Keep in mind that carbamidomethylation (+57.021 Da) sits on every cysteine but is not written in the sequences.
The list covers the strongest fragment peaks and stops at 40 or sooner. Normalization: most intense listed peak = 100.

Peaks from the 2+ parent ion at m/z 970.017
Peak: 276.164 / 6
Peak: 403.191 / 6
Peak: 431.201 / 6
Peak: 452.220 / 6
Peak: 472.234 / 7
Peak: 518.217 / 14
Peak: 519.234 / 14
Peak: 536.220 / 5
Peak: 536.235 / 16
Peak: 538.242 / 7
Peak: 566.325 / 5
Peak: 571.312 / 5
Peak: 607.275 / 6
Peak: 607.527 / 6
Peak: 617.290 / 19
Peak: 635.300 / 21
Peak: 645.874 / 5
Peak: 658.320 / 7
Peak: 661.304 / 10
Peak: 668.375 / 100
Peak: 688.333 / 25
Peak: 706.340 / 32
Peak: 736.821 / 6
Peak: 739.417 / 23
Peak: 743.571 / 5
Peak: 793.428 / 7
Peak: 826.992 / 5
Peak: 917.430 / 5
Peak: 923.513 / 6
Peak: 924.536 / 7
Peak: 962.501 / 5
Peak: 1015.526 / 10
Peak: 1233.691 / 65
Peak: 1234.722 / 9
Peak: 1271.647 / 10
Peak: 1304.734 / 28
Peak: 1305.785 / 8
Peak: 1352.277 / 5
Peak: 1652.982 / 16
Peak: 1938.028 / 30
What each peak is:
| m/z | ion |
|---|---|
| 518.22 | b5-H2O |
| 536.24 | b5 |
| 566.33 | internal PNVALA |
| 571.31 | y5 |
| 617.29 | b6-H2O |
| 635.30 | b6 |
| 668.38 | y6 |
| 688.33 | b7-H2O |
| 706.34 | b7 |
| 739.42 | y7 |
| 917.43 | b9 |
| 923.51 | y9 |
| 1233.69 | y12 |
| 1271.65 | b13 |
| 1304.73 | y13 |
Proposed peptides:
1. SFETAVAPNVALAPPAQQK (fairly confident)
Mods: none | Chemical formula: C87H139N23O27 | Share of listed intensity explained: 65% | Backbone bonds with an ion: 8 of 18 | Protein: Ski oncogene (SKI, P12755) | Position in protein: 410-428 | Protein's organism: Homo sapiens

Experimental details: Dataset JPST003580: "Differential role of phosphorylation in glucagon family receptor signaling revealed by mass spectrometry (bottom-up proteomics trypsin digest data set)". The sample comes from Homo sapiens. Recorded for this sample: strain: FreeStyle 293-F; material: cells; treatment: biotinylated GCGR agonist; dose: 1 µM; time: 10 min. Enzyme used for proteolysis: trypsin.